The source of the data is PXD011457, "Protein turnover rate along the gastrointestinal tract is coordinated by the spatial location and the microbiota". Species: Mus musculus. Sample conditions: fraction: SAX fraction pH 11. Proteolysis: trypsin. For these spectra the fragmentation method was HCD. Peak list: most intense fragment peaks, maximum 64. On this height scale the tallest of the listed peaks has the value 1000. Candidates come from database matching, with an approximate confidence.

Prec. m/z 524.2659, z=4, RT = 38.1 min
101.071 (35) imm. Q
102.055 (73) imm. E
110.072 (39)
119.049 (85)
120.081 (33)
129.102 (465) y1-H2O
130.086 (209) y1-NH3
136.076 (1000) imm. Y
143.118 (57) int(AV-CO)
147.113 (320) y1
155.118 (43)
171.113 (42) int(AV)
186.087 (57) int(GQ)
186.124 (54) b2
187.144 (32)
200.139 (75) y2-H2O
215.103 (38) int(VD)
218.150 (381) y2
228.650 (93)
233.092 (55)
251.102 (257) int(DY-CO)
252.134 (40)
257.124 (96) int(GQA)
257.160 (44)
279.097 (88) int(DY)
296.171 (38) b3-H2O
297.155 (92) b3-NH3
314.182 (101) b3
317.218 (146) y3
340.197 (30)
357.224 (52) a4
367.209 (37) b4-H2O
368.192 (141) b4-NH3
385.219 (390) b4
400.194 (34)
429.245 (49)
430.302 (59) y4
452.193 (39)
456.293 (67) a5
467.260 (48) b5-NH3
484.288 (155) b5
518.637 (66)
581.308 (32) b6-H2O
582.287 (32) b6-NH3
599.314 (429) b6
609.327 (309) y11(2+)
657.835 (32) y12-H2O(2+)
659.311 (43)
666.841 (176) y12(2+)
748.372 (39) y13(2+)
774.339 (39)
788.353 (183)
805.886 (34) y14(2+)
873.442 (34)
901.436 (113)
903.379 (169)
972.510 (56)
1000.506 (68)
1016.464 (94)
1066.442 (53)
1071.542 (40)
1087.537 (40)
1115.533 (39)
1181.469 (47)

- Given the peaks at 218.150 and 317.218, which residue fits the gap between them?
  They sit 99.068 apart, and that matches valine (V) (residue mass 99.068).

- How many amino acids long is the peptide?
  A total of 19 residues.

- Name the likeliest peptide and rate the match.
  KGQAVDYDGSRTQEEIVAK - secure, 99%

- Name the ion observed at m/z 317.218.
  m/z 317.218, ion y3, the last 3 residues (VAK), charge 1+.